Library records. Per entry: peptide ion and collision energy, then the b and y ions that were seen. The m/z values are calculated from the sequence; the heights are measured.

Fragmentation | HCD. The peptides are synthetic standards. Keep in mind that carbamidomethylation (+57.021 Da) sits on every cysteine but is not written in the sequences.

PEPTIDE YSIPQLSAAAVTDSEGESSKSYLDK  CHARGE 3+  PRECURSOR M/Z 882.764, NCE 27
147.113/0.187 (y1)
251.103/0.435 (b2)
262.140/0.111 (y2)
375.224/0.111 (y3)
625.319/0.129 (y5)
773.349/0.105 (y14²⁺)
822.884/0.092 (y15²⁺)
840.446/0.097 (y7)
858.402/0.252 (y16²⁺)
893.921/0.197 (y17²⁺)
927.478/0.133 (y8)
929.439/0.197 (y18²⁺)
972.955/0.306 (y19²⁺)
1029.497/0.568 (y20²⁺)
1113.542/0.144 (y10)
1142.053/1.000 (y22²⁺)
1329.617/0.144 (y12)
1545.692/0.147 (y14)

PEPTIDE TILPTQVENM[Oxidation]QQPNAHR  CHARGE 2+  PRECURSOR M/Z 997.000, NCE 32
175.119/0.228 (y1)
215.139/0.676 (b2)
312.178/0.179 (y2)
328.223/0.084 (b3)
383.215/0.107 (y3)
425.276/0.022 (b4)
497.258/0.051 (y4)
594.311/1.000 (y5)
620.778/0.015 (y10²⁺)
654.382/0.024 (b6)
670.312/0.045 (y11²⁺)
722.369/0.218 (y6)
734.341/0.046 (y12²⁺)
753.451/0.031 (b7)
784.865/0.067 (y13²⁺)
833.392/0.776 (y14²⁺)
850.428/0.195 (y7)
889.934/0.266 (y15²⁺)
1111.506/0.189 (y9)
1143.571/0.010 (b10)
1240.549/0.313 (y10)
1271.630/0.012 (b11)
1339.617/0.172 (y11)
1399.689/0.016 (b12)
1467.676/0.056 (y12)
1568.723/0.074 (y13)
1665.776/0.222 (y14)

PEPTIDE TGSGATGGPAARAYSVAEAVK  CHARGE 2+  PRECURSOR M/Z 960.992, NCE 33
147.113/1.000 (y1)
246.181/0.608 (y2)
317.218/0.538 (y3)
374.167/0.233 (b5)
446.261/0.277 (y4)
475.215/0.152 (b6)
517.298/0.288 (y5)
653.313/0.289 (b15²⁺)
702.847/0.259 (b16²⁺)
838.442/0.253 (y18²⁺)
984.486/0.196 (b12)
1218.586/0.186 (b14)
1404.687/0.359 (b16)
1446.770/0.517 (y15)
1475.724/0.487 (b17)
1604.766/0.765 (b18)
1675.803/0.475 (b19)
1774.872/0.222 (b20)

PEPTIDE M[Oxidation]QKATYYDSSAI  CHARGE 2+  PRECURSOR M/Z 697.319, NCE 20
132.102/0.216 (y1)
203.139/0.766 (y2)
276.101/0.189 (b2)
290.171/0.263 (y3)
377.203/0.184 (y4)
475.233/0.094 (b4)
492.230/0.283 (y5)
509.221/0.487 (b8²⁺)
552.737/0.853 (b9²⁺)
576.281/0.269 (b5)
596.253/1.000 (b10²⁺)
631.772/0.957 (b11²⁺)
655.293/0.218 (y6)
739.344/0.453 (b6)
818.357/0.125 (y7)
902.408/0.439 (b7)
1017.435/0.434 (b8)
1104.467/0.404 (b9)
1118.536/0.117 (y10)
1191.499/0.468 (b10)
1262.536/0.267 (b11)